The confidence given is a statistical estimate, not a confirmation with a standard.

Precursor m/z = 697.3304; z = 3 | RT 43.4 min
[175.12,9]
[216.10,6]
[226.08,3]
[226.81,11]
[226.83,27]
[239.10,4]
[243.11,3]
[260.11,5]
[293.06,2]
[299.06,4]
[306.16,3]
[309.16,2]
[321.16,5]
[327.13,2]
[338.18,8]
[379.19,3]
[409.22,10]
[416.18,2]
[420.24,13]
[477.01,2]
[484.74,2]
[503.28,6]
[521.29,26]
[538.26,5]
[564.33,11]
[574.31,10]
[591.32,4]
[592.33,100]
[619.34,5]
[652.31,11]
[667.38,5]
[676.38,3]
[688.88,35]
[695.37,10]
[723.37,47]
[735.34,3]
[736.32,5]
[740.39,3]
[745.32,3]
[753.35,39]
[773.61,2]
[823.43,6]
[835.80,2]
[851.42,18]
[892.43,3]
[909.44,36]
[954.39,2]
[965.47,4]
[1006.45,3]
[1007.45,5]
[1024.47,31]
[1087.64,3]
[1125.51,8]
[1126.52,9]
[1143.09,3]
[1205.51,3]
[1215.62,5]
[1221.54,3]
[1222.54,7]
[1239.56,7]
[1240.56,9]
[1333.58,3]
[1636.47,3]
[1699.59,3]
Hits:
#1 (+304.21)-DTAMQNTDGVTNEAYR: 0.99
Modified residues: a TMTpro tag on the N-terminus | Elemental formula: C79[13C]7H137N23[15N]2O33S | Theoretical neutral mass: 2088.9707 Da | Observed mass: 2088.969 Da
Annotated peaks: 175.12 = y1; 216.10 = internal-NT; 243.11 = internal-QN; 260.11 = internal-MQ; 321.16 = y2-NH3; 338.18 = y2; 409.22 = y3; 416.18 = internal-TNEA; 420.24 = b1; 503.28 = b2-H2O; 521.29 = b2; 538.26 = y4; 564.33 = a3; 574.31 = b3-H2O; 592.33 = b3; 652.31 = y5; 695.37 = a4; 723.37 = b4; 735.34 = y6-H2O; 736.32 = y6-NH3; 753.35 = y6; 823.43 = a5; 851.42 = b5; 909.44 = y8; 965.47 = b6; 1006.45 = y9-H2O; 1007.45 = y9-NH3; 1024.47 = y9; 1125.51 = y10; 1126.52 = y10 M+1; 1221.54 = b9-NH3; 1222.54 = y11-NH3; 1239.56 = y11; 1240.56 = y11 M+1

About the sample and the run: This one is from Bdellovibrio bacteriovorus HD100. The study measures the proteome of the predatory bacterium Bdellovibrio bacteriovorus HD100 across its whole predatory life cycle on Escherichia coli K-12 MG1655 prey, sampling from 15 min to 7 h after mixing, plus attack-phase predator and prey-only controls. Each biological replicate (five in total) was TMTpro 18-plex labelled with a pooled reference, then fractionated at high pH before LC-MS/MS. Sample details: strain: HD100 and K-12 MG1655; material: cell pellet; genotype: wild type; medium: Ca/HEPES buffer. The peptides result from digestion with trypsin. Tandem mass spectra were obtained on Orbitrap Fusion Lumos.